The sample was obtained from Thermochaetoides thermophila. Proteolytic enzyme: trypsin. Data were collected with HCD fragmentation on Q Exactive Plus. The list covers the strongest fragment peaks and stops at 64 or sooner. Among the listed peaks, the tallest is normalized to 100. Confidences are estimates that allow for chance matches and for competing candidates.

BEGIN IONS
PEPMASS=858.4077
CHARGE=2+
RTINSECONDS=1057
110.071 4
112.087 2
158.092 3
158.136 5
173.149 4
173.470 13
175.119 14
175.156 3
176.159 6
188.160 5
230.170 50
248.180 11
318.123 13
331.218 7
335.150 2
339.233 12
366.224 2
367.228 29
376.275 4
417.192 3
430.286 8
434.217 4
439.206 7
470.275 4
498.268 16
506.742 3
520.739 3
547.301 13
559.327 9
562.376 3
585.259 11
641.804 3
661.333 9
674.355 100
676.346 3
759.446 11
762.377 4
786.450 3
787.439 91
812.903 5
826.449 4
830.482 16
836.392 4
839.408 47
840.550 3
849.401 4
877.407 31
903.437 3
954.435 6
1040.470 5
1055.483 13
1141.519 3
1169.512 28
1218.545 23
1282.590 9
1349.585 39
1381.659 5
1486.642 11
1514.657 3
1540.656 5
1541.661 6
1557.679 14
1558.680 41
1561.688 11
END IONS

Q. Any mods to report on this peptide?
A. Yes, the peptide has a TMT 6/10/11-plex tag on the N-terminus and carbamidomethylation on C10.

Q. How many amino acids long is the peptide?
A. 11 residues in total.

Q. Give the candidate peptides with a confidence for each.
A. [+229.1629]-HMYTDYEIVC[+57.0215]R
Probability: 99%

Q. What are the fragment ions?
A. 230.170 [intact tag], 839.408 [y6], 1349.585 [y10], 877.407 [b5], 367.228 [b1], 1169.512 [b7], 1218.545 [y9], 498.268 [b2], 175.119 [y1], 1055.483 [y8], 547.301 [y4], 318.123 [y2-NH3], 339.233 [a1], 585.259 [b7^2], 1282.590 [b8], 661.333 [b3], 439.206 [b5^2], 954.435 [y7], 1040.470 [b6], 1381.659 [b9], 762.377 [b4], 434.217 [y3], 849.401 [p-H2O^2], 110.071 [immonium H], 470.275 [a2], 417.192 [y3-NH3], 641.804 [b8^2], 1141.519 [a7], 520.739 [b6^2], 158.092 [y1-NH3], 676.346 [y5], 112.087 [immonium R-NH3], 335.150 [y2]

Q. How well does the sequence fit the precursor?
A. We calculate m/z 858.4078, so the error is -0.1 ppm.

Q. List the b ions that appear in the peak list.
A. b1, b2, b3, b4, b5, b6, b7, b8 and b9.

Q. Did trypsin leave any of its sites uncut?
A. No site was missed.